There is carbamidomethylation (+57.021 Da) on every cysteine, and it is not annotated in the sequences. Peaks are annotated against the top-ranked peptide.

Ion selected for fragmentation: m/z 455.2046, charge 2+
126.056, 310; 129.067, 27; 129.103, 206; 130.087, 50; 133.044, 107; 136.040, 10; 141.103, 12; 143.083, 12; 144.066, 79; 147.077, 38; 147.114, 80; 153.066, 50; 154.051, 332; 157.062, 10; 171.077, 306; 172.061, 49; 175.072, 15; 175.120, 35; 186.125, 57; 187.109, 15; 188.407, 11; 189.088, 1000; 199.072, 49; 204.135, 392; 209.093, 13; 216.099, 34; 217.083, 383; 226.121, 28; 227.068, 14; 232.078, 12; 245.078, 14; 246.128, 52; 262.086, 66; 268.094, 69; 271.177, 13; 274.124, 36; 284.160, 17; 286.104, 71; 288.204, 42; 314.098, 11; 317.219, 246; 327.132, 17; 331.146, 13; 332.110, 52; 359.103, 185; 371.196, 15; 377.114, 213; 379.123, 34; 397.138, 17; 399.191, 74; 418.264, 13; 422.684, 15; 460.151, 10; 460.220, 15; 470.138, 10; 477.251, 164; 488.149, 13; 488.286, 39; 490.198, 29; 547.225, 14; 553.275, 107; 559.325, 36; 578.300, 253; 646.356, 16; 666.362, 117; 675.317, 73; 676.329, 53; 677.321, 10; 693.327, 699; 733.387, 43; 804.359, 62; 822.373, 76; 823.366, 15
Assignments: 189.088 is a_2, 693.327 is y_6, 204.135 is y_2, 217.083 is b_2, 578.300 is y_5, 317.219 is y_3, 377.114 is internal DTC, 129.103 is y_1-H2O, 359.103 is internal DTC-H2O, 477.251 is y_4, 133.044 is imm C(cam), 147.114 is y_1, 822.373 is y_7, 675.317 is y_6-H2O, 262.086 is internal TC, 804.359 is y_7-H2O, 186.125 is y_2-H2O, 246.128 is internal CI-CO, 332.110 is b_3, 130.087 is y_1-NH3, 199.072 is b_2-H2O, 274.124 is internal CI, 490.198 is internal DTCI, 187.109 is y_2-NH3, 460.220 is y_4-NH3, 245.078 is internal ED, 227.068 is internal ED-H2O, 331.146 is internal CIG, 314.098 is b_3-H2O
Peptide matches:
1) SEDTCIGK: secure
PTMs: only the fixed ones | Molecular formula: C35H60N10O16S | Theoretical neutral mass: 908.3909 Da | Precursor mass error: +4.1 ppm | Bond coverage: 7 of 7 | Neutral mass: 908.395 Da | Order not fixed by the main ion series: none

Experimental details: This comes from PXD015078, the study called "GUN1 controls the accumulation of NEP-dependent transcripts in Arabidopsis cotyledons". This sample is of Arabidopsis thaliana origin. Digested with trypsin. These spectra were measured on Q Exactive.